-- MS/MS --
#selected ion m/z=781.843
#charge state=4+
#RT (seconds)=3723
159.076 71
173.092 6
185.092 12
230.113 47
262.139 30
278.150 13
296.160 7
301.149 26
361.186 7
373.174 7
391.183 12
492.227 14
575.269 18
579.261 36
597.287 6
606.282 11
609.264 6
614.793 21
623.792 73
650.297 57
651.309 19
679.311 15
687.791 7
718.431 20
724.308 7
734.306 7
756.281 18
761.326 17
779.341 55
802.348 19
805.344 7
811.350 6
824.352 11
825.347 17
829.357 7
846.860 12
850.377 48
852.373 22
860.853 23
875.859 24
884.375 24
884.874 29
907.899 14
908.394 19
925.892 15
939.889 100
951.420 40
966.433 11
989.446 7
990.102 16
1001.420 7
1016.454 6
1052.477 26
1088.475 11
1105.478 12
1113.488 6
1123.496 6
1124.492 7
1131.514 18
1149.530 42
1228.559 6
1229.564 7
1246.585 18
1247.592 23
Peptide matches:
* SAAAVDDHGPTTPHMDM(ox)QPPTTAEASTEDK: toss-up
* SAAAVDDHGPTTPHM(ox)DMQPPTTAEASTEDK: toss-up
Organism: Bdellovibrio bacteriovorus
Annotated peaks, assuming the first: {"b18^2": 939.889, "y12^2": 623.792, "b2": 159.076, "y6": 650.297, "y7": 779.341, "y8": 850.377, "b3": 230.113, "y11": 1149.530, "y9": 951.420, "y5": 579.261, "y2": 262.139, "y16^2+i": 884.874, "y10": 1052.477, "b4": 301.149, "b17^2": 875.859, "y16^2": 884.375, "y12+i": 1247.592, "y16-CH4SO^2": 852.373, "y12-H2O^2": 614.793, "b16^2": 802.348, "y11^2": 575.269, "int(PHMDM(ox)Q)": 756.281, "y12": 1246.585, "y11-H2O": 1131.514, "y14^2": 761.326, "b14^2": 679.311, "y4": 492.227, "int(PPT-H2O)": 278.150, "y3": 391.183, "b12-H2O": 1105.478, "b9": 824.352, "y28^3": 989.446, "y3-H2O": 373.174, "y12-NH3": 1229.564, "int(PPT)": 296.160, "y18^2": 1001.420, "b12+i": 1124.492, "y12-H2O": 1228.559, "b12": 1123.496, "int(PPTTAE)": 597.287, "int(TA)": 173.092}

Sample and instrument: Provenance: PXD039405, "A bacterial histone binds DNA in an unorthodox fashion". Conditions of this sample: organism: Bdellovibrio bacteriovorus; material: cells; extract: whole cell extract; method: Q Exactive, HCD, 120 min gradient. Cleavage enzyme: trypsin. For these spectra the fragmentation method was HCD.